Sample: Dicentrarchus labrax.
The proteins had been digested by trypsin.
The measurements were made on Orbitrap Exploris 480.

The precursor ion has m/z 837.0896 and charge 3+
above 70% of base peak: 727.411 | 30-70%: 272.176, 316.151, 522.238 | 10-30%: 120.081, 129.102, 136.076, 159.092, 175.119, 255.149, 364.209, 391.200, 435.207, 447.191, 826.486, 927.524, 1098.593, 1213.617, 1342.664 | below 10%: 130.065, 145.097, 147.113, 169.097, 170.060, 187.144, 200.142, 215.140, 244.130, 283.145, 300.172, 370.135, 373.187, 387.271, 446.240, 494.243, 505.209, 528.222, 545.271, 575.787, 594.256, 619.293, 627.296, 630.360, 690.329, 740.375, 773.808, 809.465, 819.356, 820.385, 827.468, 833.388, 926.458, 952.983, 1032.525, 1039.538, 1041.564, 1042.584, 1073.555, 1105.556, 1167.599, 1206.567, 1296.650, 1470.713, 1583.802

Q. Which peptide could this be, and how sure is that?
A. WIM[Oxidation]TAAHVLQEN[Deamidated]GNTVPNEVLR, probability 0.99

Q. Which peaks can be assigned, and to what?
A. y1 (175.119); y3 (387.271); y5 (630.360); y6 (727.411); y6(2+) (364.209); y7 (826.486); y8 (927.524); y9 (1041.564); y10 (1098.593); y11 (1213.617); y12 (1342.664); y13 (1470.713); y14 (1583.802); y20(2+) (1105.556); b2 (300.172); b5 (619.293); b6 (690.329); b8 (926.458); b9 (1039.538); b10 (1167.599); b11 (1296.650); y20-CH4SO(2+) (1073.555); b10-NH3(2+) (575.787); b15-H2O(2+) (833.388); a2 (272.176); int(TAA) (244.130); imm W (159.092)

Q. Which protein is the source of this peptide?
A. Vitamin K-dependent protein C (A0A8C4GQZ9), residues 829 to 850 (other genes whose proteins hold it: 4).

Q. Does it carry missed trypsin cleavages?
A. The peptide contains none.

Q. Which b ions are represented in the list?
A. b2, b5, b6, b8, b9, b10 and b11.

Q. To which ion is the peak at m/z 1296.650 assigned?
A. m/z: 1296.650 | Ion: b11 | Description: the first 11 residues (WIMTAAHVLQE), charge 1+